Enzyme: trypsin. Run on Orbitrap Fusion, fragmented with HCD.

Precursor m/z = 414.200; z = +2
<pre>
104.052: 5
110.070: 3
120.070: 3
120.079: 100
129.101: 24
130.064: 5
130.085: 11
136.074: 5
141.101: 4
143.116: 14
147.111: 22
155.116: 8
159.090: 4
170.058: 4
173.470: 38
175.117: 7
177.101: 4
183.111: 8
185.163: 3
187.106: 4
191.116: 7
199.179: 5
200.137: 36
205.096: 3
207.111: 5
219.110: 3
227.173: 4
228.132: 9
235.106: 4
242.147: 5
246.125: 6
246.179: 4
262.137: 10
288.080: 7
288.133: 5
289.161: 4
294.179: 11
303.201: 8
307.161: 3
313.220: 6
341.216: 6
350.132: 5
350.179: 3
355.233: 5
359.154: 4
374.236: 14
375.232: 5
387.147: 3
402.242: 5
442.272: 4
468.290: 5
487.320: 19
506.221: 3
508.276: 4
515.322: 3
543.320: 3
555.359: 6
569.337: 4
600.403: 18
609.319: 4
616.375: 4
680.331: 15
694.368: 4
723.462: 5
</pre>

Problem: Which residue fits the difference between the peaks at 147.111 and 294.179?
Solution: The spacing of 147.068 matches phenylalanine (F), whose residue mass is 147.068.

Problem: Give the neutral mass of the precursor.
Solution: The value is 826.385 Da, the product of (m/z − 1.00728) and 2.

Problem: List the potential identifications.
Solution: FGDDVFK, near certain

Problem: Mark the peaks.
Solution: 120.08 is Imm-F | 129.10 is y1-H2O | 147.11 is y1 | 680.33 is y6 | 294.18 is y2 | 130.09 is y1-NH3 | 288.08 is internal GDD | 246.13 is y4-NH3^2 | 177.10 is a2 | 508.28 is y4 | 387.15 is internal GDDV | 205.10 is b2
Probably mixed in: NLILAGVK (2+), giving 228.13 is b2 | 246.18 is y2 | 303.20 is y3 | 341.22 is b3 | 374.24 is y4 | 487.32 is y5 | 600.40 is y6